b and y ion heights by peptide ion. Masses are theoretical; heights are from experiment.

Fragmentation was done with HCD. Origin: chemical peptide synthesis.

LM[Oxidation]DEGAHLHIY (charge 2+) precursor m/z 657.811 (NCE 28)
182.081  100.0 <y1+>; 261.127  15.8 <b2+>; 295.165  16.6 <y2+>; 376.154  13.6 <b3+>
432.224  18.4 <y3+>; 510.732  38.5 <b9++>; 527.751  5.9 <y9++>; 567.274  26.7 <b10++>
601.269  24.9 <y10++>; 682.367  10.7 <y5+>; 770.314  10.8 <b7+>; 810.426  19.9 <y7+>
883.398  17.5 <b8+>; 939.468  13.2 <y8+>; 1020.457  25.8 <b9+>; 1054.495  78.9 <y9+>

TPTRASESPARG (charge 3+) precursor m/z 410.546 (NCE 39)
199.108  10.8 <b2+>; 200.619  27.7 <y4++>; 228.632  1.2 <b4++>; 232.140  6.7 <y2+>
244.135  3.0 <y5++>; 303.178  28.7 <y3+>; 307.666  15.9 <b6++>; 400.230  100.0 <y4+>
456.257  2.5 <b4+>; 465.741  16.2 <y9++>; 487.262  57.7 <y5+>; 499.749  3.0 <b10++>
516.265  96.5 <y10++>; 564.791  72.1 <y11++>; 614.326  16.7 <b6+>; 616.305  11.0 <y6+>
703.337  18.3 <y7+>; 743.368  3.2 <b7+>; 774.374  29.8 <y8+>

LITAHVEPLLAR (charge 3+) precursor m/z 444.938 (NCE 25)
175.119  2.2 <y1+>; 180.124  0.3 <y3++>; 227.175  11.7 <b2+>; 246.156  1.9 <y2+>
268.663  0.3 <b5++>; 285.192  6.0 <y5++>; 318.197  0.4 <b6++>; 328.223  0.8 <b3+>
359.240  5.5 <y3+>; 382.719  0.8 <b7++>; 431.245  0.8 <b8++>; 467.777  41.3 <y8++>
472.324  2.2 <y4+>; 503.296  7.5 <y9++>; 536.319  1.2 <b5+>; 553.819  100.0 <y10++>
569.377  22.4 <y5+>; 610.362  31.9 <y11++>; 635.388  0.4 <b6+>; 698.420  16.2 <y6+>
764.430  2.7 <b7+>; 797.488  15.0 <y7+>; 861.483  0.8 <b8+>; 934.547  1.7 <y8+>
974.567  0.4 <b9+>; 1005.584  0.3 <y9+>

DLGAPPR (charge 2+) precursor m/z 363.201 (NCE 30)
175.119  7.7 <y1+>; 220.634  18.3 <y4++>; 229.118  16.4 <b2+>; 249.145  6.7 <y5++>
272.172  15.1 <y2+>; 286.140  2.2 <b3+>; 440.262  32.2 <y4+>; 497.283  100.0 <y5+>

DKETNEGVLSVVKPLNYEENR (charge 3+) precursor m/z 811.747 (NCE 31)
175.119  14.1 <y1+>; 244.129  19.7 <b2+>; 289.162  9.7 <y2+>; 373.172  16.7 <b3+>
418.204  3.6 <y3+>; 474.219  11.4 <b4+>; 517.749  23.8 <y8++>; 537.259  4.1 <b10++>
581.796  17.5 <y9++>; 724.381  5.9 <y12++>; 780.923  8.5 <y13++>; 824.353  16.5 <y6+>
858.968  12.8 <y15++>; 873.395  9.0 <b8+>; 923.489  7.1 <y16++>; 937.437  10.6 <y7+>
980.510  8.4 <y17++>; 1031.034  6.7 <y18++>; 1034.490  100.0 <y8+>; 1073.511  8.9 <b10+>
1095.556  12.4 <y19++>; 1162.585  23.4 <y9+>; 1172.579  6.8 <b11+>; 1261.654  13.7 <y10+>
1271.648  7.5 <b12+>; 1447.754  5.3 <y12+>

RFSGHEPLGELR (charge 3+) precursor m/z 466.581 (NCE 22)
175.119  1.7 <y1+>; 288.203  14.3 <y2+>; 293.148  27.9 <b5++>; 294.179  2.8 <y5++>
342.706  72.0 <y6++>; 357.670  100.0 <b6++>; 406.196  10.5 <b7++>; 407.227  2.3 <y7++>
417.246  1.6 <y3+>; 448.230  4.4 <b4+>; 462.738  10.6 <b8++>; 474.267  20.0 <y4+>
475.756  1.0 <y8++>; 491.249  1.4 <b9++>; 555.770  16.0 <b10++>; 585.289  19.8 <b5+>
587.351  7.5 <y5+>; 612.312  1.3 <b11++>; 621.317  0.8 <y11++>; 684.404  70.2 <y6+>
714.332  34.1 <b6+>; 813.446  4.3 <y7+>

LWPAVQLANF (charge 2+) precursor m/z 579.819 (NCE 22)
166.086  52.1 <y1+>; 280.129  48.7 <y2+>; 300.171  68.2 <b2+>; 351.166  13.2 <y3+>
464.250  23.7 <y4+>; 468.261  6.6 <b4+>; 567.329  37.2 <b5+>; 592.309  31.0 <y5+>
691.377  9.0 <y6+>; 695.388  49.5 <b6+>; 808.472  16.9 <b7+>; 859.467  100.0 <y8+>
879.509  28.6 <b8+>; 993.552  16.2 <b9+>

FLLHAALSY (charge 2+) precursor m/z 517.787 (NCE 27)
182.081  100.0 <y1+>; 261.160  9.1 <b2+>; 269.113  84.0 <y2+>; 327.192  2.9 <b6++>
382.197  2.4 <y3+>; 383.734  1.6 <b7++>; 427.250  6.3 <b8++>; 511.303  8.4 <b4+>
582.340  18.8 <b5+>; 653.377  61.2 <b6+>; 661.330  2.7 <y6+>; 766.461  67.5 <b7+>
774.414  13.2 <y7+>; 853.493  47.6 <b8+>; 887.499  3.3 <y8+>

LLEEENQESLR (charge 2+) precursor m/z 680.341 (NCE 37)
175.119  26.2 <y1+>; 227.175  42.2 <b2+>; 288.203  8.7 <y2+>; 356.218  5.9 <b3+>
375.235  32.3 <y3+>; 485.261  1.6 <b4+>; 504.278  21.5 <y4+>; 632.336  19.1 <y5+>
746.379  47.1 <y6+>; 875.422  45.9 <y7+>; 1004.464  63.6 <y8+>; 1133.507  100.0 <y9+>
1246.591  15.1 <y10+>

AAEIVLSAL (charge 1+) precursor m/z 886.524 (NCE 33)
132.102  2.0 <y1+>; 143.081  23.3 <b2+>; 203.139  5.6 <y2+>; 272.124  100.0 <b3+>
290.171  4.2 <y3+>; 385.208  95.6 <b4+>; 403.255  2.3 <y4+>; 484.277  47.5 <b5+>
502.324  1.3 <y5+>; 597.361  5.6 <b6+>; 684.393  1.7 <b7+>

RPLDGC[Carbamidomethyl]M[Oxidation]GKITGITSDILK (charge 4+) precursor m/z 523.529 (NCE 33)
147.113  30.9 <y1+>; 187.144  6.0 <y3++>; 254.161  8.4 <b2+>; 260.197  16.4 <y2+>
338.697  14.8 <y6++>; 373.281  8.4 <y3+>; 482.272  19.7 <b4+>; 488.308  17.0 <y4+>
506.259  10.7 <b14+++>; 516.242  8.7 <b9++>; 518.274  7.3 <y14+++>; 539.294  12.5 <b5+>
572.784  20.8 <b10++>; 575.340  56.5 <y5+>; 623.308  9.7 <b11++>; 651.818  70.4 <b12++>
676.388  100.0 <y6+>; 708.360  15.0 <b13++>; 789.472  6.3 <y7+>; 802.400  5.4 <b15++>
805.418  5.7 <y15++>; 846.360  8.0 <b7+>; 903.381  6.4 <b8+>; 916.456  6.2 <b17++>
947.541  5.8 <y9+>

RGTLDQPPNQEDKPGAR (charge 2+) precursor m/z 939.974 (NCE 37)
175.119  13.3 <y1+>; 400.230  14.3 <y4+>; 528.325  75.6 <y5+>; 543.289  100.0 <b5+>
604.805  6.5 <y11++>; 643.352  7.8 <y6+>; 671.347  13.0 <b6+>; 1208.602  18.1 <y11+>
1336.660  19.2 <y12+>; 1351.624  32.8 <b12+>; 1479.719  7.5 <b13+>

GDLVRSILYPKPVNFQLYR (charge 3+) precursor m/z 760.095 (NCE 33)
175.119  5.8 <y1+>; 286.140  1.7 <b3+>; 338.182  2.1 <y2+>; 371.216  1.0 <b7++>
427.758  1.2 <b8++>; 451.266  2.1 <y3+>; 518.782  13.5 <y8++>; 541.309  2.1 <b5+>
579.325  3.4 <y4+>; 582.830  2.1 <y9++>; 628.341  1.9 <b6+>; 631.356  5.2 <y10++>
670.390  2.5 <b12++>; 712.888  1.2 <y11++>; 726.393  6.8 <y5+>; 741.425  10.2 <b7+>
840.436  21.6 <y6+>; 854.509  31.9 <b8+>; 914.509  0.8 <b16++>; 939.505  11.9 <y7+>
1017.573  56.1 <b9+>; 1036.557  100.0 <y8+>; 1164.652  6.4 <y9+>; 1242.720  14.2 <b11+>
1261.705  11.5 <y10+>; 1424.769  0.9 <y11+>

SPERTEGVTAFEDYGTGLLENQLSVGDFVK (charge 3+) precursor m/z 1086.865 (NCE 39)
147.113  39.7 <y1+>; 185.092  9.5 <b2+>; 197.128  10.8 <y3++>; 246.181  31.5 <y2+>
393.250  42.8 <y3+>; 470.236  48.3 <b4+>; 479.235  12.5 <b9++>; 508.277  27.6 <y4+>
514.754  6.0 <b10++>; 565.298  97.3 <y5+>; 571.283  7.1 <b5+>; 588.288  7.2 <b11++>
664.366  37.4 <y6+>; 700.326  39.1 <b6+>; 710.323  9.3 <b13++>; 751.398  76.3 <y7+>
757.348  34.2 <b7+>; 856.416  48.9 <b8+>; 864.483  39.0 <y8+>; 957.464  35.0 <b9+>
992.541  11.3 <y9+>; 1028.501  73.8 <b10+>; 1106.584  28.4 <y10+>; 1175.569  28.1 <b11+>
1235.627  29.0 <y11+>; 1304.612  26.2 <b12+>; 1348.711  26.2 <y12+>; 1419.639  100.0 <b13+>
1582.702  7.1 <b14+>; 1639.724  6.4 <b15+>